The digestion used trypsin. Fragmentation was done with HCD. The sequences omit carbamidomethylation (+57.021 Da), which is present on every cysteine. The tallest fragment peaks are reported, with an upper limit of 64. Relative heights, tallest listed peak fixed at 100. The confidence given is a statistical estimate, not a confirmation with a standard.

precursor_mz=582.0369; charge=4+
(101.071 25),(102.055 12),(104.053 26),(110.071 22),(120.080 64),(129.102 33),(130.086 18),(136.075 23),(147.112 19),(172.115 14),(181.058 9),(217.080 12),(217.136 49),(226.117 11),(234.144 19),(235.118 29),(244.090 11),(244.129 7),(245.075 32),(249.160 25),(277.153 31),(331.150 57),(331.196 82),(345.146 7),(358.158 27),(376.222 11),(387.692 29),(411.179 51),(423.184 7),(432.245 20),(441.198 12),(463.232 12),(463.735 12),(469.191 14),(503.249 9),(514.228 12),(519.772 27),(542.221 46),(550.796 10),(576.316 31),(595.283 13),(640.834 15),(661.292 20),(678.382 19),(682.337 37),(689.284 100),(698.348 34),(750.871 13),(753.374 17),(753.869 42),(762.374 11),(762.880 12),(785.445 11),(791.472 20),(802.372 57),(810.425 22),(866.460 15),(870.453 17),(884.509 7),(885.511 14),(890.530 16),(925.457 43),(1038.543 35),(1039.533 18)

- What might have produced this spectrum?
  * CLHMFLQDEIIDKSYTPSK (99%)

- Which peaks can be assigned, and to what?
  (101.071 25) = Imm-Q,(102.055 12) = Imm-E,(104.053 26) = Imm-M,(110.071 22) = Imm-H,(120.080 64) = Imm-F,(129.102 33) = y1-H2O,(130.086 18) = y1-NH3,(136.075 23) = Imm-Y,(147.112 19) = y1,(172.115 14) = ?,(181.058 9) = ?,(217.080 12) = int DE-CO,(217.136 49) = ?,(226.117 11) = ?,(234.144 19) = y2,(235.118 29) = ?,(244.090 11) = int QD,(244.129 7) = int DK,(245.075 32) = int DE,(249.160 25) = ?,(277.153 31) = ?,(331.150 57) = ?,(331.196 82) = y3,(345.146 7) = b5++,(358.158 27) = int DEI,(376.222 11) = ?,(387.692 29) = ?,(411.179 51) = b3,(423.184 7) = ?,(432.245 20) = y4,(441.198 12) = ?,(463.232 12) = y8++,(463.735 12) = y8++ isotope,(469.191 14) = ?,(503.249 9) = ?,(514.228 12) = b8-H2O++,(519.772 27) = y9++,(542.221 46) = b4,(550.796 10) = ?,(576.316 31) = y10++,(595.283 13) = ?,(640.834 15) = y11++,(661.292 20) = a5,(678.382 19) = ?,(682.337 37) = y6,(689.284 100) = b5,(698.348 34) = y12++,(750.871 13) = ?,(753.374 17) = y13-H2O++,(753.869 42) = y13-NH3++,(762.374 11) = y13++,(762.880 12) = y13++ isotope,(785.445 11) = ?,(791.472 20) = ?,(802.372 57) = b6,(810.425 22) = y7,(866.460 15) = ?,(870.453 17) = ?,(884.509 7) = ?,(885.511 14) = ?,(890.530 16) = ?,(925.457 43) = y8,(1038.543 35) = y9,(1039.533 18) = ?

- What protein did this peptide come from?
  Sorting nexin-3 (SNX3, O60493), residues 140 to 158.

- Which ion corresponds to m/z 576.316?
  The peak at m/z 576.316 is the ion y10++, which here means the last 10 residues (IIDKSYTPSK), charge 2+.